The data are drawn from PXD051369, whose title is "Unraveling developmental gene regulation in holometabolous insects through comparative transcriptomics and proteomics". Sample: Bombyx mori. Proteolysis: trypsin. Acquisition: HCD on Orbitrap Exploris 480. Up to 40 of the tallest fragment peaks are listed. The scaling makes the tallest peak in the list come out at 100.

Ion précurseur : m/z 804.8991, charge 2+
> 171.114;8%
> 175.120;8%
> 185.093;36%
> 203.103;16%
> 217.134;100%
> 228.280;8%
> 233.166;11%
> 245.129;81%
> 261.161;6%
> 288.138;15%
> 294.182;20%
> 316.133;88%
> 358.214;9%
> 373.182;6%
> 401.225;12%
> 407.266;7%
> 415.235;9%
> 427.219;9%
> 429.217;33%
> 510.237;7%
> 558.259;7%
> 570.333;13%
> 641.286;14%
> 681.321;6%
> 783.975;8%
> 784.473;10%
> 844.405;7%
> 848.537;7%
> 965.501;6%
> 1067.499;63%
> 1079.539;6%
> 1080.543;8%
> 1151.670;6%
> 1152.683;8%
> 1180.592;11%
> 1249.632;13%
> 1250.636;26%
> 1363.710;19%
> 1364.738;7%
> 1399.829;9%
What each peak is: [(510.24, "y4"), (641.29, "y5"), (1067.50, "y9"), (1180.59, "y10"), (185.09, "b2"), (316.13, "b3"), (429.22, "b4"), (288.14, "a3"), (401.23, "a4"), (358.21, "int. MLL"), (415.24, "int. GMLL"), (427.22, "int. PTLD"), (558.26, "int. PTLDM")]
ID: [Delta:H(2)C(2)]-TGMLLPTLDMTMMK (prob. 40%)
Observed mass: 1607.784 Da